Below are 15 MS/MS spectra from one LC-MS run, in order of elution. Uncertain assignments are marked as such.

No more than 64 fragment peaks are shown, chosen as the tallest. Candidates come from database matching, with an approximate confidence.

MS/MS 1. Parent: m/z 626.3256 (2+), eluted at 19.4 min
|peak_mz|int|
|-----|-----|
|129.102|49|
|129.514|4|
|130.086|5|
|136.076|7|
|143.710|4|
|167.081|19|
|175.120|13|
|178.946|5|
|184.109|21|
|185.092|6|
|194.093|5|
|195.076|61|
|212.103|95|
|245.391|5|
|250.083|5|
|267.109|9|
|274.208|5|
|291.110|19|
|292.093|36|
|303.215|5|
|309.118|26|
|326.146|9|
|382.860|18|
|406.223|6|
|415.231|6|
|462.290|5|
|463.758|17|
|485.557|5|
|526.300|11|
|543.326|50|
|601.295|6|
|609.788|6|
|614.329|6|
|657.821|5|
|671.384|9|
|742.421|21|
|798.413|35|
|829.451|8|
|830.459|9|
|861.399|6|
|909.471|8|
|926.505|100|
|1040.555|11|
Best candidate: NPNPSAQPE[Methyl]RK (highly likely)
Labelled peaks:
129.102,y1-H2O
130.086,y1-NH3
167.081,PS-H2O internal
184.109,a2
185.092,PS internal
194.093,b2-H2O
195.076,b2-NH3
212.103,b2
303.215,y2
309.118,b3-NH3
326.146,b3
406.223,y7-H2O++
415.231,y7++
463.758,y8++
526.300,y4-NH3
543.326,y4
671.384,y5
742.421,y6
829.451,y7
909.471,y8-NH3
926.505,y8
1040.555,y9

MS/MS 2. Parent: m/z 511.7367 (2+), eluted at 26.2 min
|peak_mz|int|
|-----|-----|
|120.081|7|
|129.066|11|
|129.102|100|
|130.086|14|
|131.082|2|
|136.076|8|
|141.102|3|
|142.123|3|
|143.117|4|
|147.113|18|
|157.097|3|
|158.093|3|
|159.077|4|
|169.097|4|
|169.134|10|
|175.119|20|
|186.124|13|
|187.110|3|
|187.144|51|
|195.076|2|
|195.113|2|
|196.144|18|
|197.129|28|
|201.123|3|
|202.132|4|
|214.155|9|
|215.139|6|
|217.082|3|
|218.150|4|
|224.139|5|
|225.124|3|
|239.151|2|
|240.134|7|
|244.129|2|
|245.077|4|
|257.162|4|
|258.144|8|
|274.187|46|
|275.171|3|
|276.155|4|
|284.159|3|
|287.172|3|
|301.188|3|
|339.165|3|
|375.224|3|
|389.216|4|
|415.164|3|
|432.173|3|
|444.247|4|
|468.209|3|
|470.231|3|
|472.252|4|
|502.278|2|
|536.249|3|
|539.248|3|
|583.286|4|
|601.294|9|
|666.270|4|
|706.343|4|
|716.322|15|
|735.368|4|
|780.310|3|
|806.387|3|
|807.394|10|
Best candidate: QIDEM[Oxidation]DVR selected as M+1 (almost certain)
Labelled peaks:
158.093,y1-NH3
175.119,y1
214.155,a2
224.139,b2-H2O
225.124,b2-NH3
257.162,y2-NH3
274.187,y2
339.165,b3-H2O
389.216,y3
468.209,b4-H2O
472.252,y4-CH4SO
536.249,y4
601.294,y5-CH4SO
716.322,y6-CH4SO

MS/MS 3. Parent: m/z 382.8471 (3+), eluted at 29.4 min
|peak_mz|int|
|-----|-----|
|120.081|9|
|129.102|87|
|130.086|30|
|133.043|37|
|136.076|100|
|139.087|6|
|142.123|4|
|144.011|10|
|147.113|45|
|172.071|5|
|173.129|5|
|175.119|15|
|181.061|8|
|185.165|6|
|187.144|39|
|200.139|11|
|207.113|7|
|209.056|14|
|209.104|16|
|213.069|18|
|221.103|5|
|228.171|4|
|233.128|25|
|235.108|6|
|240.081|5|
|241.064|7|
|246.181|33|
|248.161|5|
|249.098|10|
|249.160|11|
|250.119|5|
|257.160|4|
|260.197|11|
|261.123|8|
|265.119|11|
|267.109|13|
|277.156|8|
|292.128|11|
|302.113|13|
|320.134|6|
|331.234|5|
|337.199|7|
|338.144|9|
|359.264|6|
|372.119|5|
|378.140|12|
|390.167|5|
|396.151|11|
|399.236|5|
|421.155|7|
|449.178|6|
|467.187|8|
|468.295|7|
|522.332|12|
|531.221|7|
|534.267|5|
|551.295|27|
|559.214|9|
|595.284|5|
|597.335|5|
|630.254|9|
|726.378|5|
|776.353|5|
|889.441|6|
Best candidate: C[Carbamidomethyl]PYEEHAKL (highly likely)
Labelled peaks:
133.043,a1
136.076,imm(Y)
240.081,b2-H2O
260.197,y2
320.134,EHA-H2O internal
331.234,y3
337.199,HAK internal
338.144,EHA internal
378.140,EEH-H2O internal
390.167,PYE internal
396.151,EEH internal
421.155,b3
467.187,EEHA internal
468.295,y4
559.214,YEEH internal
597.335,y5
726.378,y6
889.441,y7

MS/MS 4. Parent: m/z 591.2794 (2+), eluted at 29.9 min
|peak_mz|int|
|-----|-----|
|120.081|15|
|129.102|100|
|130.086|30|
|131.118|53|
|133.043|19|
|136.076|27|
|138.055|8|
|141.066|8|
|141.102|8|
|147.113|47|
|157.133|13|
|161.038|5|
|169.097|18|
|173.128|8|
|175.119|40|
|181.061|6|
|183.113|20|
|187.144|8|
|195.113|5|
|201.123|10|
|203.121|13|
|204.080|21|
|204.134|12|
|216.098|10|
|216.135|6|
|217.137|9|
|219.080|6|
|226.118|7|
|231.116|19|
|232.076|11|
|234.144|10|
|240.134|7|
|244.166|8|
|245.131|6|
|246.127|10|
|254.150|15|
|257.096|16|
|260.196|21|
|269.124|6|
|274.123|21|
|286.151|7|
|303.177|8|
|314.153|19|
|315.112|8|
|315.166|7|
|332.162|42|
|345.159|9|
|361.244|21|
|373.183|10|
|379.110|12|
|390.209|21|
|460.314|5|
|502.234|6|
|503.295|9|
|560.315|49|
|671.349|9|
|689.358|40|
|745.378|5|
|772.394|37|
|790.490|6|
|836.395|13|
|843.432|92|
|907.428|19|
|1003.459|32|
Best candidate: IC[Carbamidomethyl]AM[Oxidation]EGLSQR selected as M+1 (almost certain)
Labelled peaks:
133.043,imm(C(cam))
175.119,y1
246.127,a2
274.123,b2
286.151,y2-NH3
303.177,y2
345.159,b3
373.183,y3-NH3
379.110,C[Carbamidomethyl]AM[Oxidation] internal
390.209,y3
503.295,y4
560.315,y5
671.349,y6-H2O
689.358,y6
772.394,y7-CH4SO
836.395,y7
843.432,y8-CH4SO
907.428,y8
1003.459,y9-CH4SO

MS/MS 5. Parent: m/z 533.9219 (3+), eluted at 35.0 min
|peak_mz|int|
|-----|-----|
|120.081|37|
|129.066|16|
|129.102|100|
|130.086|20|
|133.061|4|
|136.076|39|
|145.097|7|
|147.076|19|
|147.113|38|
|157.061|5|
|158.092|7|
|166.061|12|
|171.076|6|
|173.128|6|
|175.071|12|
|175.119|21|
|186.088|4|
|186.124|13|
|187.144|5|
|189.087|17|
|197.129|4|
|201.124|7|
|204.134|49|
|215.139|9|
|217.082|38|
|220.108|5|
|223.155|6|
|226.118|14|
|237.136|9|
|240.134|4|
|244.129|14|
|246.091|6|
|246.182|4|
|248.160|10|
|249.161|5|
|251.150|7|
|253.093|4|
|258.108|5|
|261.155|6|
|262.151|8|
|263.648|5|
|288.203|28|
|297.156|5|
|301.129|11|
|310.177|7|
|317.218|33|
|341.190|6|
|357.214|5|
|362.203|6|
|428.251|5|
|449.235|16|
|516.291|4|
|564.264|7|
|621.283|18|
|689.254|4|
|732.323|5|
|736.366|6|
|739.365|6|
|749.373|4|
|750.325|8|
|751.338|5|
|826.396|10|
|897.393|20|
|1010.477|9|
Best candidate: SSTADKIFEGN[Deamidated]SNTK (almost certain)
Labelled peaks:
120.081,imm(F)
129.102,y1-H2O
130.086,y1-NH3
147.076,a2
147.113,y1
157.061,b2-H2O
175.071,b2
248.160,y2
258.108,b3-H2O
357.214,DKI internal
362.203,y3
428.251,ADKI internal
449.235,y4
564.264,y5
621.283,y6
750.325,y7
897.393,y8
1010.477,y9

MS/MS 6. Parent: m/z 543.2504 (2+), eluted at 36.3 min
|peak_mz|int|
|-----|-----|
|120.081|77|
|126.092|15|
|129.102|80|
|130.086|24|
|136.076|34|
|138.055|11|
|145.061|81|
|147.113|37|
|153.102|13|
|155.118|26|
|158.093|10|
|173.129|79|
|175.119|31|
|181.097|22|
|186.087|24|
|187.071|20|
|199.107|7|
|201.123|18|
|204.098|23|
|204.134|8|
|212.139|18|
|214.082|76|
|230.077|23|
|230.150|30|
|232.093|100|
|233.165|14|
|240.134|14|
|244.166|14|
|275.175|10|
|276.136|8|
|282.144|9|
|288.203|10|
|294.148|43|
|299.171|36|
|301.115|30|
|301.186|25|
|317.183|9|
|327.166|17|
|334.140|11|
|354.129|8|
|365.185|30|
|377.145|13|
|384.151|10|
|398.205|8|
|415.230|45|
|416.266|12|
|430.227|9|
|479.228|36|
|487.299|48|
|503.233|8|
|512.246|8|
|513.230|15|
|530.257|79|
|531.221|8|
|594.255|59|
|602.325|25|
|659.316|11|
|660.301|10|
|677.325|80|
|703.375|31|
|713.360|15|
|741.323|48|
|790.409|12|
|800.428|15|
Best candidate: SGSLFN[Deamidated]NAM[Oxidation]K (highly likely)
Labelled peaks:
120.081,imm(F)
129.102,y1-H2O
130.086,y1-NH3
145.061,b2
147.113,y1
204.098,a3
214.082,b3-H2O
230.150,y2-CH4SO
232.093,b3
276.136,y2-H2O
294.148,y2
301.115,N[Deamidated]NA internal
301.186,y3-CH4SO
327.166,b4-H2O
365.185,y3
377.145,FN[Deamidated]N internal
415.230,y4-CH4SO
479.228,y4
530.257,y5-CH4SO
594.255,y5
677.325,y6-CH4SO
741.323,y6
790.409,y7-CH4SO

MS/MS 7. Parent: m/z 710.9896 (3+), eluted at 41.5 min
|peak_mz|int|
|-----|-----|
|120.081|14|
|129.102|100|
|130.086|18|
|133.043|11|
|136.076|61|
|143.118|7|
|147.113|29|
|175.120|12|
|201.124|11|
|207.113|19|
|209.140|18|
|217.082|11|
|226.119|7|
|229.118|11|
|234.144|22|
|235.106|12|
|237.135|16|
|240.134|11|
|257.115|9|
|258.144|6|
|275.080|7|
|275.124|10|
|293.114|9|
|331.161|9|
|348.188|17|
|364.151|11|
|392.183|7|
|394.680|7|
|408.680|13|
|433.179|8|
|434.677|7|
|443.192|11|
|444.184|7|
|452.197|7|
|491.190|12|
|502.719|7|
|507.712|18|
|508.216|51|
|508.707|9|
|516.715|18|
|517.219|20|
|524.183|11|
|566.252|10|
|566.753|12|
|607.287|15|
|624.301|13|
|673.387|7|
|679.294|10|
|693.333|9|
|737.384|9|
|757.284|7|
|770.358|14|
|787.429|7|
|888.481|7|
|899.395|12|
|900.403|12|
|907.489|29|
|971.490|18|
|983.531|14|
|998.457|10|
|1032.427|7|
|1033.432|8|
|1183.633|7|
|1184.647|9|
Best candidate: KEEYEHSEVVEYVC[Carbamidomethyl]NSK selected as M+2 (almost certain)
Labelled peaks:
129.102,y1-H2O
130.086,y1-NH3
133.043,imm(C(cam))
136.076,imm(Y)
147.113,y1
201.124,EV-CO internal
217.082,SE internal
229.118,EV internal
234.144,y2
240.134,b2-H2O
258.144,b2
275.080,C[Carbamidomethyl]N internal
293.114,EY internal
331.161,y3-NH3
348.188,y3
392.183,VEY internal
408.680,b6++
443.192,b7-H2O++
452.197,b7++
491.190,y4-NH3
507.712,b8-H2O++
508.216,y4
516.715,b8++
517.219,b8++ isotope
566.252,b9++
566.753,b9++ isotope
607.287,y5
679.294,b5
770.358,y6
899.395,y7
900.403,y7 isotope
998.457,y8
1032.427,b8
1033.432,b8 isotope

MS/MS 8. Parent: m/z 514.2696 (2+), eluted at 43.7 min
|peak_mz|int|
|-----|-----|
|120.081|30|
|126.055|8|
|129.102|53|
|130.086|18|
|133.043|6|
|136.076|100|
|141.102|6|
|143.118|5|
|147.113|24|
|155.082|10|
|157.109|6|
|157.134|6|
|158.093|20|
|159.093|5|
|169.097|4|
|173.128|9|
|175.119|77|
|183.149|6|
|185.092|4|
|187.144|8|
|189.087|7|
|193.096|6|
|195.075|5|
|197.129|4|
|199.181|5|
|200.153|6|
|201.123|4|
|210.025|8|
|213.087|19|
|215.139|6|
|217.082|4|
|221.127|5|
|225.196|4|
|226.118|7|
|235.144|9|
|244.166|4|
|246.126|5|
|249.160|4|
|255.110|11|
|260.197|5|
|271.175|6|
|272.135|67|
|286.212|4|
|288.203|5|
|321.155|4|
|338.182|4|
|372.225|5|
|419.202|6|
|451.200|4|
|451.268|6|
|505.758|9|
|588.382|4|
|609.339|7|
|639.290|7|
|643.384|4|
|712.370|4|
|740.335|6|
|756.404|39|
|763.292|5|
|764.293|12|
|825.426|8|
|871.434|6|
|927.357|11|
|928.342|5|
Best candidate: RN[Deamidated]FGYTLR (almost certain)
Labelled peaks:
120.081,imm(F)
136.076,imm(Y)
157.109,y1-H2O
158.093,y1-NH3
175.119,y1
187.144,TL-CO internal
197.129,TL-H2O internal
215.139,TL internal
255.110,b2-NH3
271.175,y2-NH3
272.135,b2
288.203,y2
372.225,y3-NH3
419.202,b3
505.758,p-NH3++
609.339,y5
639.290,b5
740.335,b6
756.404,y6
871.434,y7

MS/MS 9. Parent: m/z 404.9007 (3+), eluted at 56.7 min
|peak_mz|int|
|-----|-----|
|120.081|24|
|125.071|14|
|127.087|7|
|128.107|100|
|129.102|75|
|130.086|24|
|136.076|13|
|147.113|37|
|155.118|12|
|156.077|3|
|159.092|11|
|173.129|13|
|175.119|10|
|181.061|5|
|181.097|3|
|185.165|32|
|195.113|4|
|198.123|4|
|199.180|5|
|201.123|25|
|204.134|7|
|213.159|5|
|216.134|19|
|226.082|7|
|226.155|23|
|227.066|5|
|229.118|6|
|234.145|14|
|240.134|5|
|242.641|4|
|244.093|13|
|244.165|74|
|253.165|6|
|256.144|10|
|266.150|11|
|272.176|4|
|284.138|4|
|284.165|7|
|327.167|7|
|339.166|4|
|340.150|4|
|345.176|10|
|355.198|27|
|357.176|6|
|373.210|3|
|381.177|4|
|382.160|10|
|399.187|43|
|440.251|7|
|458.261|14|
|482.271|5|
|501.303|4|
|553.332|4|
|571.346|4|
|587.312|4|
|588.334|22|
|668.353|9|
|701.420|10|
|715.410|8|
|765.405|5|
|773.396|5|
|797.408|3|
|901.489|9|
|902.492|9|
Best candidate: [Acetyl]-IQDILSKEPK (highly likely)
Labelled peaks:
128.107,a1
129.102,y1-H2O
130.086,y1-NH3
147.113,y1
173.129,LS-CO internal
198.123,SK-H2O internal
201.123,LS internal
216.134,SK internal
226.155,y2-H2O
229.118,DI internal
242.641,y4-NH3++
244.093,QD internal
244.165,y2
266.150,b2-H2O
327.167,SKE-H2O internal
345.176,SKE internal
355.198,y3-H2O
357.176,QDI internal
373.210,y3
381.177,b3-H2O
382.160,b3-NH3
399.187,b3
458.261,LSKE internal
501.303,y4
588.334,y5
701.420,y6

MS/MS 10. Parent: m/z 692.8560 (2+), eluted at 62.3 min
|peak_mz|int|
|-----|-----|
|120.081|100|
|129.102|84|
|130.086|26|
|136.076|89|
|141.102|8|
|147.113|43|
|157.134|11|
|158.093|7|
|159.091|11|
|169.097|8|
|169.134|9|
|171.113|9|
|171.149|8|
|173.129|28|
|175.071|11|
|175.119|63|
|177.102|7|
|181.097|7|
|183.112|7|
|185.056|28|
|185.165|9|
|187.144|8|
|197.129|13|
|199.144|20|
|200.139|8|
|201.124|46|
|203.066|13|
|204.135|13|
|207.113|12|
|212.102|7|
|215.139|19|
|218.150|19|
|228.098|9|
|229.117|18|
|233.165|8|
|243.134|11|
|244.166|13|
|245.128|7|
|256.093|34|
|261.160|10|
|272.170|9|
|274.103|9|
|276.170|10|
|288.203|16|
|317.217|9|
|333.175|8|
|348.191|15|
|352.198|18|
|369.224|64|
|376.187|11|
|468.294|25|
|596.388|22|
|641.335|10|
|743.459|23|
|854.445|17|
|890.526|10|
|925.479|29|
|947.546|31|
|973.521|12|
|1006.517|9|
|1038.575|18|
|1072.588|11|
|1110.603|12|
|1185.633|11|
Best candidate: DSAYGFFKVPPR selected as M+1 (almost certain)
Labelled peaks:
120.081,imm(F)
136.076,imm(Y)
158.093,y1-NH3
169.134,VP-CO internal
175.071,a2
175.119,y1
185.056,b2-H2O
197.129,VP internal
203.066,b2
256.093,b3-H2O
272.170,y2
274.103,b3
276.170,FK internal
352.198,y3-NH3
369.224,y3
468.294,y4
596.388,y5
743.459,y6
890.526,y7
947.546,y8
1110.603,y9

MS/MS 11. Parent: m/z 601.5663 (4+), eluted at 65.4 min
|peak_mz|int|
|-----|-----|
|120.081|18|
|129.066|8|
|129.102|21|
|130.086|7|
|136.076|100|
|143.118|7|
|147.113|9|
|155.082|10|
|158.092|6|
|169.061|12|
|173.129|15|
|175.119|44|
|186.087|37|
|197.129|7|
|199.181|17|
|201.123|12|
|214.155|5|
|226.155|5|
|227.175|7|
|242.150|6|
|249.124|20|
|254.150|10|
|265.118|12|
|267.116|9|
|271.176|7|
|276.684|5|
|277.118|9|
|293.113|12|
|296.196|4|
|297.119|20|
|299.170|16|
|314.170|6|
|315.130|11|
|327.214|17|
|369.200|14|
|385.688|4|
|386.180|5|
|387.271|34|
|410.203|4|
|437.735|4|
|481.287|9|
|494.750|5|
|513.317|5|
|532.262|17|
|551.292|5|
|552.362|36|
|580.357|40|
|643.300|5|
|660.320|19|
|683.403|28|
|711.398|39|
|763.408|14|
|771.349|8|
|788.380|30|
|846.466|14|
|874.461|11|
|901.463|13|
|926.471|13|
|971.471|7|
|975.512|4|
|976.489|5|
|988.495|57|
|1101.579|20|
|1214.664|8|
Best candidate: GLRPGVMYEGQLISIQQYGHR selected as M+1 (almost certain)
Labelled peaks:
136.076,imm(Y)
143.118,a2
155.082,PG internal
158.092,y1-NH3
173.129,IS-CO internal
175.119,y1
186.087,GQ internal
199.181,LI-CO internal
201.123,IS internal
214.155,QL-CO internal
227.175,LI internal
242.150,QL internal
254.150,PGV internal
265.118,YE-CO internal
293.113,YE internal
297.119,EGQ-H2O internal
299.170,GQL internal
315.130,EGQ internal
327.214,b3
369.200,y3
386.180,y6-NH3++
437.735,b8++
481.287,b5
494.750,y8++
532.262,y4
551.292,y9++
552.362,a6
580.357,b6
643.300,y5-NH3
660.320,y5
683.403,a7
711.398,b7
771.349,y6-NH3
788.380,y6
846.466,a8
874.461,b8
901.463,y7
971.471,y8-NH3
988.495,y8
1101.579,y9
1214.664,y10

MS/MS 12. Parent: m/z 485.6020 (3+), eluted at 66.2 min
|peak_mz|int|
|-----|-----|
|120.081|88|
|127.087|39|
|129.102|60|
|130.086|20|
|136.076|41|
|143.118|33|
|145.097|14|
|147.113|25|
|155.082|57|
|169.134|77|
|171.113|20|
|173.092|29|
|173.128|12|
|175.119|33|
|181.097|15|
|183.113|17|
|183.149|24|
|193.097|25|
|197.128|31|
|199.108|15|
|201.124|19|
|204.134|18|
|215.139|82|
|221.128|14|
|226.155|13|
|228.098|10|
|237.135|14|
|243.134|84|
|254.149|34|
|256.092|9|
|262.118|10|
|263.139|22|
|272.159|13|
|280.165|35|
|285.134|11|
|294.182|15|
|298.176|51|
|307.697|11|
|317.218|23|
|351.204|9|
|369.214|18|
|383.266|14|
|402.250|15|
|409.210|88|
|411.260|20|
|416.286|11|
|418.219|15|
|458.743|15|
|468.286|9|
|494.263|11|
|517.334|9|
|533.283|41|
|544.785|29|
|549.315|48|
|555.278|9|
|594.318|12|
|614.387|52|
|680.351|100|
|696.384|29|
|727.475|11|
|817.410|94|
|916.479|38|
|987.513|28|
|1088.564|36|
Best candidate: LGPVTAVHFNRPF (almost certain)
Labelled peaks:
120.081,imm(F)
143.118,a2
171.113,b2
254.149,GPV internal
263.139,y2
272.159,VTA internal
280.165,PVT-H2O internal
298.176,PVT internal
369.214,PVTA internal
409.210,y6++
418.219,FNR internal
458.743,y7++
468.286,b5
494.263,y8++
533.283,y4
544.785,y9++
555.278,HFNR internal
594.318,y10++
680.351,y5
817.410,y6
916.479,y7
987.513,y8
1088.564,y9

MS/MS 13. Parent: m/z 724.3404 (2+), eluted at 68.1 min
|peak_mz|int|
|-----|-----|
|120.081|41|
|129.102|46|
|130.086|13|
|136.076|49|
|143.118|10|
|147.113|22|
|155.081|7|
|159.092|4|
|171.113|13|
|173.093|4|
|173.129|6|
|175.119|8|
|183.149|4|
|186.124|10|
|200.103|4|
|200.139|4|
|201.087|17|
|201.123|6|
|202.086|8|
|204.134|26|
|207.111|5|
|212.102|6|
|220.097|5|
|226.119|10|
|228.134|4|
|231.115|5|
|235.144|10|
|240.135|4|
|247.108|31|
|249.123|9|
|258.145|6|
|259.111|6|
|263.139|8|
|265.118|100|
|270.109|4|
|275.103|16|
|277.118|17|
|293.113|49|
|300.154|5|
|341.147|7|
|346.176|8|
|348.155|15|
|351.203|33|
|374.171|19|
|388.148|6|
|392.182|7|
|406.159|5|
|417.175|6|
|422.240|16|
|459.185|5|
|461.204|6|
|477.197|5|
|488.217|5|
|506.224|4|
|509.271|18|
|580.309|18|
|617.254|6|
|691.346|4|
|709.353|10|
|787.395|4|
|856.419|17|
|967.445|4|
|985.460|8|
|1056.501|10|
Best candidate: EYVAQ[Deamidated]FEASAFGK (almost certain)
Labelled peaks:
120.081,imm(F)
129.102,y1-H2O
130.086,y1-NH3
136.076,imm(Y)
143.118,VA-CO internal
147.113,y1
171.113,VA internal
173.093,AQ[Deamidated]-CO internal
186.124,y2-H2O
201.087,AQ[Deamidated] internal
204.134,y2
235.144,YV-CO internal
249.123,Q[Deamidated]F-CO internal
263.139,YV internal
265.118,a2
275.103,b2-H2O
277.118,Q[Deamidated]F internal
293.113,b2
300.154,VAQ[Deamidated] internal
346.176,y7-H2O++
348.155,AQ[Deamidated]F internal
351.203,y3
374.171,b3-H2O
388.148,Q[Deamidated]FE-H2O internal
392.182,b3
406.159,Q[Deamidated]FE internal
422.240,y4
477.197,AQ[Deamidated]FE internal
509.271,y5
580.309,y6
691.346,y7-H2O
709.353,y7
856.419,y8
967.445,y9-H2O
985.460,y9
1056.501,y10

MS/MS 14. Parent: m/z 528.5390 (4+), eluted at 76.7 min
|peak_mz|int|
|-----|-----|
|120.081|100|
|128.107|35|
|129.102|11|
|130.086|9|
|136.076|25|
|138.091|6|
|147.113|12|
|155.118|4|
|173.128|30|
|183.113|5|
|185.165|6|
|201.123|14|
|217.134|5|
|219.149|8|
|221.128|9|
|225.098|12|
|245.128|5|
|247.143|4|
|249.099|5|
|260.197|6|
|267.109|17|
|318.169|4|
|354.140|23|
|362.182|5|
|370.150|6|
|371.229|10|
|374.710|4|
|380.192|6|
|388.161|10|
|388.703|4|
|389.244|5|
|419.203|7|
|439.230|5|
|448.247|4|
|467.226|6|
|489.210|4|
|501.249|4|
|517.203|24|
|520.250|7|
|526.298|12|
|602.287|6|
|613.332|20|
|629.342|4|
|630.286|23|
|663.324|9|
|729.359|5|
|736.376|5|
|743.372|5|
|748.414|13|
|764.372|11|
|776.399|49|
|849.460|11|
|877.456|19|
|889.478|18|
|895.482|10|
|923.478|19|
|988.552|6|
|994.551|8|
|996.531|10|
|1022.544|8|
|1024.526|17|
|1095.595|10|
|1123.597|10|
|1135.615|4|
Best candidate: VTFDRPFLFVIYSHE[Methyl]VK (more likely than not)
Labelled peaks:
120.081,imm(F)
129.102,y1-H2O
130.086,y1-NH3
136.076,imm(Y)
147.113,y1
173.128,a2
183.113,b2-H2O
201.123,b2
217.134,PF-CO internal
219.149,FV-CO internal
225.098,SH internal
245.128,PF internal
247.143,FV internal
370.150,YSH-H2O internal
371.229,y3-H2O
380.192,y6-NH3++
388.161,YSH internal
388.703,y6++
389.244,y3
419.203,FDR internal
467.226,SHE[Methyl]V internal
501.249,IYSH internal
520.250,TFDR internal
526.298,y4
602.287,b5-NH3
613.332,y5
776.399,y6
889.478,y7
988.552,y8
1095.595,a9
1123.597,b9
1135.615,y9

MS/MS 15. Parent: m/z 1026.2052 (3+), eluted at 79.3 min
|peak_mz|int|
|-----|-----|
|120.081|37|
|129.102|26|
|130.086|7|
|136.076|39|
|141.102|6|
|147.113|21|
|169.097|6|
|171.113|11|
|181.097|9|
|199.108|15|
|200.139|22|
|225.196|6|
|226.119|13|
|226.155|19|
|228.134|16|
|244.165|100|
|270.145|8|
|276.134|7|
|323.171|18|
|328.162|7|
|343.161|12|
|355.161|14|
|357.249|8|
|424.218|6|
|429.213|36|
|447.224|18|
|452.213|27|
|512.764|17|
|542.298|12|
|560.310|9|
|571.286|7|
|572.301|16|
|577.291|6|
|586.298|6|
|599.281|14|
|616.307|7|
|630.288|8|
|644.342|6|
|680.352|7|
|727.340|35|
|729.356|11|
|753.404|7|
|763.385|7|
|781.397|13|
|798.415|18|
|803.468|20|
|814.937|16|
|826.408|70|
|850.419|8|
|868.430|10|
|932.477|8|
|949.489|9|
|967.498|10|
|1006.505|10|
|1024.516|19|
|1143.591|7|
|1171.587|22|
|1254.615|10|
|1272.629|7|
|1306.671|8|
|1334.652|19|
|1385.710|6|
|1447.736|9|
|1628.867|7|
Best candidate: TPALNFHSVGFYIPPQEFQVPTFTIPK selected as M+1 (almost certain)
Labelled peaks:
120.081,imm(F)
129.102,y1-H2O
130.086,y1-NH3
136.076,imm(Y)
141.102,PA-CO internal
147.113,y1
169.097,PA internal
171.113,a2
181.097,b2-H2O
199.108,b2
200.139,LN-CO internal
226.119,PQ internal
226.155,y2-H2O
228.134,LN internal
244.165,y2
270.145,b3
276.134,FQ internal
323.171,PPQ internal
355.161,PQE internal
357.249,y3
447.224,PTFT internal
452.213,PPQE internal
512.764,b10++
560.310,PTFTI internal
577.291,b11-H2O++
586.298,b11++
599.281,PPQEF internal
630.288,PQEFQ internal
644.342,b6
680.352,PALNFH internal
727.340,PPQEFQ internal
729.356,PQEFQV internal
753.404,a7
763.385,b7-H2O
781.397,b7
803.468,y7
814.937,y14++
850.419,b8-H2O
868.430,b8
949.489,b9-H2O
967.498,b9
1006.505,b10-H2O
1024.516,b10
1143.591,a11
1171.587,b11
1334.652,b12
1447.736,b13
1628.867,y14

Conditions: Enzyme used for proteolysis: trypsin. Run on Q Exactive.